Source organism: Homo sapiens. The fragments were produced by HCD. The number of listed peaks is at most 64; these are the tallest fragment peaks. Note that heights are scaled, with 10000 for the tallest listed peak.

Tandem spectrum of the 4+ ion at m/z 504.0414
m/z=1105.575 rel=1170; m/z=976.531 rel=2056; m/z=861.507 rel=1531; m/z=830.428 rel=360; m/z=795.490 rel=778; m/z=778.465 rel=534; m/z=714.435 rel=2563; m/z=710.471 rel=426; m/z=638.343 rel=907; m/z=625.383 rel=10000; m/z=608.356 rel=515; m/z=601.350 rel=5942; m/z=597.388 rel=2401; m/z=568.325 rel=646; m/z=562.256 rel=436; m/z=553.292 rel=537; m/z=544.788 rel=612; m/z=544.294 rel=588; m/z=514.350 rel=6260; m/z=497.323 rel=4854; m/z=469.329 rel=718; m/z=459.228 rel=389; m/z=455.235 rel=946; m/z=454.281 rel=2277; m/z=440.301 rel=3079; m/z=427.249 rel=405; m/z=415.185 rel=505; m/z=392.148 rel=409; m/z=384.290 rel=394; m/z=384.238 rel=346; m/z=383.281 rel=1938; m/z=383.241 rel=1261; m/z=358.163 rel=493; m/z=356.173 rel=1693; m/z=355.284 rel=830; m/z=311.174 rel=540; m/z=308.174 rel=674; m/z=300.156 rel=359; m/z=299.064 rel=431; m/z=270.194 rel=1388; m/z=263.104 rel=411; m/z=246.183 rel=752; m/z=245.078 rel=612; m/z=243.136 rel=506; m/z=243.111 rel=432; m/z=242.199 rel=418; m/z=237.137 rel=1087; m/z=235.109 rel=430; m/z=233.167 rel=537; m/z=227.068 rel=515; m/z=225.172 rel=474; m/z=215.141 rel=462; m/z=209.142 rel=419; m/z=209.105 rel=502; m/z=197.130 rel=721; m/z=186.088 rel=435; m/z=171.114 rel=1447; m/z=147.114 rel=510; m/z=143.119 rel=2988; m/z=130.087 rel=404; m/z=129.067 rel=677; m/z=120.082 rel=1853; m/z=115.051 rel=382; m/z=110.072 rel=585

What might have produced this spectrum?
* RLLGGQLGLEDFIFAHVK | 0.99

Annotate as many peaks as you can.
147.114,y1+
246.183,y2+
383.241,y3+
454.281,y4+
601.350,y5+
714.435,y6+
861.507,y7+
976.531,y8+
1105.575,y9+
553.292,y9++
638.343,y11++
544.294,y15+++
270.194,b2+
383.281,b3+
440.301,b4+
497.323,b5+
625.383,b6+
795.490,b8+
130.087,y1-NH3+
608.356,b6-NH3+
778.465,b8-NH3+
242.199,a2+
355.284,a3+
469.329,a5+
597.388,a6+
115.051,int GG
143.119,int LG-CO
171.114,int LG
186.088,int GQ
209.105,int AH
209.142,int HV-CO
215.141,int LE-CO
227.068,int ED-H2O
235.109,int DF-CO
237.137,int HV
243.111,int GGQ
243.136,int LE
245.078,int ED
263.104,int DF
300.156,int GLE
308.174,int AHV
356.173,int FAH
358.163,int LED
392.148,int EDF
415.185,int GLED
110.072,imm H
120.082,imm F